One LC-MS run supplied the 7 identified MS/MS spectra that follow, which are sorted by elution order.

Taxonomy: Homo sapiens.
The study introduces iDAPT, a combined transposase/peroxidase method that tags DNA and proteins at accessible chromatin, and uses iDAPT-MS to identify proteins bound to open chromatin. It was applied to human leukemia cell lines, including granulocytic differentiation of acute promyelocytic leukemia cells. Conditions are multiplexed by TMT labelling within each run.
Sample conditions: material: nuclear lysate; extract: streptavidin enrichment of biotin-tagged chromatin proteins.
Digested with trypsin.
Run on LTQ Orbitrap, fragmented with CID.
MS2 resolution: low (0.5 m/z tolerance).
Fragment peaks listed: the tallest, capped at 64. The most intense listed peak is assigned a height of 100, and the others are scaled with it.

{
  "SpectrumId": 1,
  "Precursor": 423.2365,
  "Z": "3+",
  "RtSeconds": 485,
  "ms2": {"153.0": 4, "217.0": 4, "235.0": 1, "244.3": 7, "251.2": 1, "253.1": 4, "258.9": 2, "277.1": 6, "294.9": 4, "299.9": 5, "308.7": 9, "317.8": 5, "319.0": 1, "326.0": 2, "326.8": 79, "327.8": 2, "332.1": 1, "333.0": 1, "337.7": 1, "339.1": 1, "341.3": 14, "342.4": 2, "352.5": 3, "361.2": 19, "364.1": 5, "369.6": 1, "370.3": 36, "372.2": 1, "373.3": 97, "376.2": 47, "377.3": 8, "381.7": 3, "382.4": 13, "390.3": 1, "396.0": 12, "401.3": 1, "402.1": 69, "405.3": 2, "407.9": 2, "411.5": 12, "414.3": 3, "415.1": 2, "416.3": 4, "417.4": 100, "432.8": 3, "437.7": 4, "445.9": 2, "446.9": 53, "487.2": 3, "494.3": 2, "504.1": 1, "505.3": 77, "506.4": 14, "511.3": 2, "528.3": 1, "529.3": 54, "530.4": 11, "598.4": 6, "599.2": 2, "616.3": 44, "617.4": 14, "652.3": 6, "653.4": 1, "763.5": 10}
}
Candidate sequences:
- [+229.1629]-GEISM[+15.9949]EK[+229.1629]: 0.98
Monoisotopic mass: 1266.6895 Da | Mass error: -1.5 ppm | Intensity explained: 78% | Stretches of unproven order: G1-E2
Marked peaks: 253.1 -> y2++ | 308.7 -> b4++ | 326.8 -> y3++ | 361.2 -> y4-H2O++ | 370.3 -> y4++ | 373.3 -> b5-H2O++ | 376.2 -> y1 | 377.3 -> y1 M+1 | 382.4 -> b5++ | 416.3 -> b2 | 417.4 -> parent-H2O+++ | 437.7 -> b6-H2O++ | 446.9 -> b6++ | 487.2 -> y2-H2O | 505.3 -> y2 | 506.4 -> y2 M+1 | 529.3 -> b3 | 530.4 -> b3 M+1 | 598.4 -> b4-H2O | 599.2 -> b4-H2O M+1 | 616.3 -> b4 | 617.4 -> b4 M+1 | 652.3 -> y3 | 653.4 -> y3 M+1

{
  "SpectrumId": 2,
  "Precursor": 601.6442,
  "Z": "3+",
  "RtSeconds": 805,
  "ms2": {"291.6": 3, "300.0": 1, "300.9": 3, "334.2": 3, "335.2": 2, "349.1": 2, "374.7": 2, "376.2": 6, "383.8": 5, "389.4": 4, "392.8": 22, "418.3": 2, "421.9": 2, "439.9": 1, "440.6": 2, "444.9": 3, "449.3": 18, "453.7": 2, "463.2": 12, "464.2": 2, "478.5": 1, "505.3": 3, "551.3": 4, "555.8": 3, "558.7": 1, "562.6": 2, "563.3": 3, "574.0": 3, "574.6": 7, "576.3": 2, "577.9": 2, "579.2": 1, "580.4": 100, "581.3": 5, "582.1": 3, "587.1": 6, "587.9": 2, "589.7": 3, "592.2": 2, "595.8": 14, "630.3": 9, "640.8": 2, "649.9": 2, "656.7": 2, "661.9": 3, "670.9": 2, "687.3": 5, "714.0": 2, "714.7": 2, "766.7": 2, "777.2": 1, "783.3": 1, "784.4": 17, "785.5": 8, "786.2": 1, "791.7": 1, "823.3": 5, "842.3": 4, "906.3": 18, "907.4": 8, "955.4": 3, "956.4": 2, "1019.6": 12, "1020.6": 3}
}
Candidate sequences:
- [+229.1629]-MGPDM[+15.9949]ELPSHSK[+229.1629]: 0.95
Monoisotopic mass: 1801.9108 Da | Mass error: -0.0 ppm | Intensity explained: 42% | Stretches of unproven order: M1-D4, M5-E6, S9-H10
Marked peaks: 376.2 -> y1 | 392.8 -> y5++ | 449.3 -> y6++ | 453.7 -> b6++ | 463.2 -> y2 | 464.2 -> y2 M+1 | 595.8 -> parent-H2O+++ | 630.3 -> b4 | 670.9 -> b10++ | 687.3 -> y4 | 784.4 -> y5 | 785.5 -> y5 M+1 | 906.3 -> b6 | 907.4 -> b6 M+1 | 1019.6 -> b7 | 1020.6 -> b7 M+1

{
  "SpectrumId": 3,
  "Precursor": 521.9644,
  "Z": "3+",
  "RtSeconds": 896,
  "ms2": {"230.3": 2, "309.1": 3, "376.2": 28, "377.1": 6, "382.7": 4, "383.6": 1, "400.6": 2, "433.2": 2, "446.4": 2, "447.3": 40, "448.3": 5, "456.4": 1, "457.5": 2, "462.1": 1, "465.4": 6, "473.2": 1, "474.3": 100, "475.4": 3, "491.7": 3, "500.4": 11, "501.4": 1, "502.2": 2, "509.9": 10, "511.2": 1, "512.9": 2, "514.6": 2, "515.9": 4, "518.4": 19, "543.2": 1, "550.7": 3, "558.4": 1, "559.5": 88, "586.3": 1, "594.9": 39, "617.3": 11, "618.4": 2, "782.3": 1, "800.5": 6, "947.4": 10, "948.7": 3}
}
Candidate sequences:
- [+229.1629]-AIEEQM[+15.9949]VAAK[+229.1629]: 0.99
Monoisotopic mass: 1562.8744 Da | Mass error: -1.9 ppm | Intensity explained: 88% | Stretches of unproven order: A1-Q5
Marked peaks: 309.1 -> y4++ | 376.2 -> y1 | 377.1 -> y1 M+1 | 382.7 -> y5++ | 447.3 -> y2 | 448.3 -> y2 M+1 | 465.4 -> b6-H2O++ | 474.3 -> b6++ | 500.4 -> y3-H2O | 501.4 -> y3-H2O M+1 | 518.4 -> y3 | 559.5 -> b8++ | 594.9 -> b9++ | 617.3 -> y4 | 618.4 -> y4 M+1 | 800.5 -> b5 | 947.4 -> b6

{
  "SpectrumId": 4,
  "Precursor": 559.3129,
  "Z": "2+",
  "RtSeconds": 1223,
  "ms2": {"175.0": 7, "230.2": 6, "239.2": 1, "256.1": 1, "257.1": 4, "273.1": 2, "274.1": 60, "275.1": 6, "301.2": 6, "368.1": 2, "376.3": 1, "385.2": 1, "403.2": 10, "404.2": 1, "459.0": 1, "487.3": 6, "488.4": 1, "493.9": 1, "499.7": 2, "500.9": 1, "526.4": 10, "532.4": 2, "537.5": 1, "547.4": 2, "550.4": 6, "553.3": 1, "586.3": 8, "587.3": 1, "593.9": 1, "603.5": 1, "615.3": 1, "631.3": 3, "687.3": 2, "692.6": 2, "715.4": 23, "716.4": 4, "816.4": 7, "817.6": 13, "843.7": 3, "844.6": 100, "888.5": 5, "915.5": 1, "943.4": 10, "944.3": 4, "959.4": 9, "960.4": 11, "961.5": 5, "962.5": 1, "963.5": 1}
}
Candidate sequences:
- [+229.1629]-AWVEEVR: 0.99
Monoisotopic mass: 1116.6130 Da | Mass error: -1.6 ppm | Intensity explained: 78% | Stretches of unproven order: none
Marked peaks: 175.0 -> y1 | 257.1 -> y2-NH3 | 273.1 -> a1 | 274.1 -> y2 | 301.2 -> b1 | 403.2 -> y3 | 404.2 -> y3 M+1 | 487.3 -> b2 | 488.4 -> b2 M+1 | 550.4 -> parent-H2O++ | 586.3 -> b3 | 587.3 -> b3 M+1 | 631.3 -> y5 | 687.3 -> a4 | 715.4 -> b4 | 716.4 -> b4 M+1 | 816.4 -> a5 | 817.6 -> y6 | 844.6 -> b5 | 943.4 -> b6 | 944.3 -> b6 M+1

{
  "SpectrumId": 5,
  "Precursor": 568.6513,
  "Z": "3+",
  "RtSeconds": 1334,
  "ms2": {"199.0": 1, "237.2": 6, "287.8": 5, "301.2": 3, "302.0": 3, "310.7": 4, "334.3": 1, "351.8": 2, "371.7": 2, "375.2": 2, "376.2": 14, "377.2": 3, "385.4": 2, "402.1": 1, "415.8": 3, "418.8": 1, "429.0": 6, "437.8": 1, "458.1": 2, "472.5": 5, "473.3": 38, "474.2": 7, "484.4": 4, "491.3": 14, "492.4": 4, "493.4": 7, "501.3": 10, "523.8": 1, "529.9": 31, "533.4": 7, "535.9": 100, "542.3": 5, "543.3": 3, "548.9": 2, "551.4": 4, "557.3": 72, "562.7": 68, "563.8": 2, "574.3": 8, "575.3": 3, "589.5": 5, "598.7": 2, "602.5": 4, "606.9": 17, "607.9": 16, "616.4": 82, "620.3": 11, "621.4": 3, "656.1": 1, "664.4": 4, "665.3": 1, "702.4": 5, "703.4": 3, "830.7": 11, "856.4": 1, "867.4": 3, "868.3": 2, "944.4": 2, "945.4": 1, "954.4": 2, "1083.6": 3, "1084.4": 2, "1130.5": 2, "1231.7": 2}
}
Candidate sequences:
- [+229.1629]-EVMLQNGETPK[+229.1629]: 0.99
Monoisotopic mass: 1702.9330 Da | Mass error: -0.5 ppm | Intensity explained: 41% | Stretches of unproven order: E1-L4
Marked peaks: 237.2 -> y2++ | 287.8 -> y3++ | 376.2 -> y1 | 377.2 -> y1 M+1 | 415.8 -> b5++ | 473.3 -> y2 | 474.2 -> y2 M+1 | 501.3 -> b7++ | 562.7 -> parent-H2O+++ | 574.3 -> y3 | 575.3 -> y3 M+1 | 616.4 -> b9++ | 664.4 -> y10-H2O++ | 702.4 -> b4 | 944.4 -> b6 | 945.4 -> b6 M+1 | 1130.5 -> b8 | 1231.7 -> b9

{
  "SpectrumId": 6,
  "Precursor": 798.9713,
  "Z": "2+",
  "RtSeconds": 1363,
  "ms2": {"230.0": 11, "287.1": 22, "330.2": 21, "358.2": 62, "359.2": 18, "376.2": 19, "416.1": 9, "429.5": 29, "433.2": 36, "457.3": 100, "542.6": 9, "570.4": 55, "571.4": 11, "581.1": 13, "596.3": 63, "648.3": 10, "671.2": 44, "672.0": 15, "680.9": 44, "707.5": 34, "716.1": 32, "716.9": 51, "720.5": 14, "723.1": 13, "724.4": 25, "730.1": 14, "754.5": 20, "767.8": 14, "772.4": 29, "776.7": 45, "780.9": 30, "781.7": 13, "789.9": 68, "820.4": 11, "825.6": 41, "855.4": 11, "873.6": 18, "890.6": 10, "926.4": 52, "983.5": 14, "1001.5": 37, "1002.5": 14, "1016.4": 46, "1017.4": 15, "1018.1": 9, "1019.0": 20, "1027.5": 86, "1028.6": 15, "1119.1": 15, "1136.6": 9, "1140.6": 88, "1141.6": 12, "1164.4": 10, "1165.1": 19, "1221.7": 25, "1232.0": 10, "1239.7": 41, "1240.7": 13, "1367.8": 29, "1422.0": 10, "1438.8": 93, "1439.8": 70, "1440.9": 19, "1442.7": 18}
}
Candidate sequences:
- [+229.1629]-GAVLTTTQYGK[+229.1629]: 0.99
Monoisotopic mass: 1595.9289 Da | Mass error: -0.5 ppm | Intensity explained: 55% | Stretches of unproven order: none
Marked peaks: 287.1 -> b1 | 330.2 -> a2 | 358.2 -> b2 | 376.2 -> y1 | 433.2 -> y2 | 457.3 -> b3 | 570.4 -> b4 | 571.4 -> b4 M+1 | 596.3 -> y3 | 671.2 -> b5 | 724.4 -> y4 | 754.5 -> b6-H2O | 772.4 -> b6 | 789.9 -> parent-H2O++ | 825.6 -> y5 | 855.4 -> b7-H2O | 926.4 -> y6 | 983.5 -> b8-H2O | 1001.5 -> b8 | 1002.5 -> b8 M+1 | 1027.5 -> y7 | 1028.6 -> y7 M+1 | 1136.6 -> a9 | 1140.6 -> y8 | 1141.6 -> y8 M+1 | 1221.7 -> b10 | 1239.7 -> y9 | 1240.7 -> y9 M+1

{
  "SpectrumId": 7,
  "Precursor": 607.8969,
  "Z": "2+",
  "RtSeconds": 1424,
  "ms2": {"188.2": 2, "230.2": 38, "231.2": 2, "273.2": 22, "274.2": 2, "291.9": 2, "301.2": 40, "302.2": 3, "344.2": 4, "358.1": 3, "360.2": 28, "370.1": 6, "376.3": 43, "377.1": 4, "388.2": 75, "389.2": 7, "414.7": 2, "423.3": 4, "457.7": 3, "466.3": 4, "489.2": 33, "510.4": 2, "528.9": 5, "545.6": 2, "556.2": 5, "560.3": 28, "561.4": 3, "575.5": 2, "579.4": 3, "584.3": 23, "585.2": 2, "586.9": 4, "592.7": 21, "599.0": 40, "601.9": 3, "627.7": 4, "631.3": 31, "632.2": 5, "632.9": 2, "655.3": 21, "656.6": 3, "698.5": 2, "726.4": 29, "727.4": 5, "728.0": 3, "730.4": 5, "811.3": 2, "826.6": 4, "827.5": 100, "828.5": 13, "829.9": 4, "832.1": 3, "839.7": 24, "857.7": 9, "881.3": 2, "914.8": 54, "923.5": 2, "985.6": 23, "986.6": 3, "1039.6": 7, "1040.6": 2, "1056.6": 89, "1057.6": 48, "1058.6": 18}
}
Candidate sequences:
- [+229.1629]-ASPVAALK[+229.1629]: 0.99
Monoisotopic mass: 1213.7800 Da | Mass error: -0.6 ppm | Intensity explained: 62% | Stretches of unproven order: none
Marked peaks: 273.2 -> a1 | 301.2 -> b1 | 360.2 -> a2 | 370.1 -> b2-H2O | 376.3 -> y1 | 377.1 -> y1 M+1 | 388.2 -> b2 | 389.2 -> b2 M+1 | 489.2 -> y2 | 560.3 -> y3 | 561.4 -> y3 M+1 | 584.3 -> b4 | 585.2 -> b4 M+1 | 599.0 -> parent-H2O++ | 631.3 -> y4 | 632.2 -> y4 M+1 | 655.3 -> b5 | 726.4 -> b6 | 727.4 -> b6 M+1 | 730.4 -> y5 | 827.5 -> y6 | 828.5 -> y6 M+1 | 914.8 -> y7